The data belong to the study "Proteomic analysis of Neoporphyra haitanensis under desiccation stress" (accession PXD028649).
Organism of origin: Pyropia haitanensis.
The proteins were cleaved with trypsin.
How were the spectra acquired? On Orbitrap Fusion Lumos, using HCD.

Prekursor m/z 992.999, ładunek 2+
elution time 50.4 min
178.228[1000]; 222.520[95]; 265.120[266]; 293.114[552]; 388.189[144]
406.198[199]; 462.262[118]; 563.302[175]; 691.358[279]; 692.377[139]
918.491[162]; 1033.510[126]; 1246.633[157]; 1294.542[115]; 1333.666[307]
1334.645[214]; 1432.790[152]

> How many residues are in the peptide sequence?
Length: 18 residues.

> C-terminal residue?
It is lysine (K).

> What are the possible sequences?
EYLFVSNVDNLGATVDTK - firm, 99%

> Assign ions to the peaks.
y_4 = 462.262, y_5 = 563.302, y_7 = 691.358, y_9 = 918.491, y_10 = 1033.510, y_12 = 1246.633, y_13 = 1333.666, b_2 = 293.114, b_3 = 406.198, b_3-H2O = 388.189, b_12-NH3 = 1334.645, a_2 = 265.120

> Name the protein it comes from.
Uncharacterized protein (I4F81_004639, A0ACC3BWR9, Pyropia yezoensis), residues 252 to 269; the same sequence is also encoded elsewhere (other genes: 1).

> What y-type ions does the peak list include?
y4, y5, y7, y9, y10, y12 and y13.